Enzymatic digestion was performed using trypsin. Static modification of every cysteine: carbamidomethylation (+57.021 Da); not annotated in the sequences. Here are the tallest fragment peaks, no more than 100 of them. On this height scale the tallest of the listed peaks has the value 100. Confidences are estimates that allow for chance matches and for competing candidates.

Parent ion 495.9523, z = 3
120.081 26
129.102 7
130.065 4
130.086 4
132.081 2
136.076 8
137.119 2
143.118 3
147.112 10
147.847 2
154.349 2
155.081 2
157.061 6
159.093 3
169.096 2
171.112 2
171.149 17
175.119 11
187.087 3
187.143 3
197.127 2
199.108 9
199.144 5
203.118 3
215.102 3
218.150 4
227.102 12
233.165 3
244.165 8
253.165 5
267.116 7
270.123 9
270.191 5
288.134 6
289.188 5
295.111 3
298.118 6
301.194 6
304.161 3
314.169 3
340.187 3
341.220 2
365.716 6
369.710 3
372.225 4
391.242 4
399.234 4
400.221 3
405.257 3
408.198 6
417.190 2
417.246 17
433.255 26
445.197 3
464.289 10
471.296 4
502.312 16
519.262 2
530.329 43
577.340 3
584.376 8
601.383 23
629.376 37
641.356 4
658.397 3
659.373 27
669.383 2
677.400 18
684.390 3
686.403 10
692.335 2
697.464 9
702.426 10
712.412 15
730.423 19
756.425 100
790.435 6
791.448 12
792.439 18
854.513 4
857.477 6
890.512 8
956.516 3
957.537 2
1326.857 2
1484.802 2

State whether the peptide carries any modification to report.
Nope.

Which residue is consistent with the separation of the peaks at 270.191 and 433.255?
With a residue mass of 163.063, tyrosine (Y) matches the gap of 163.064.

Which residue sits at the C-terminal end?
Arginine, written R.

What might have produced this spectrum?
LRYPVTPELLER
Confidence: 99%
Lower-ranked matches: none

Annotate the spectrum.
136.076 immonium Y, 171.112 internal TP-CO, 175.119 y1, 197.127 internal PV, 199.108 internal TP, 227.102 internal PE, 253.165 b2-NH3, 270.191 b2, 304.161 y2, 340.187 internal PEL, 365.716 b6++, 369.710 y6-H2O++, 399.234 y3-H2O, 400.221 y3-NH3, 405.257 a3, 417.246 y3, 433.255 b3, 530.329 y4, 601.383 a5, 629.376 b5, 641.356 y5-H2O, 659.373 y5, 702.426 a6, 712.412 b6-H2O, 730.423 b6, 756.425 y6, 857.477 y7, 956.516 b8

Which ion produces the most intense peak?
m/z 756.425 is labelled y6, which refers to the last 6 residues (PELLER), charge 1+.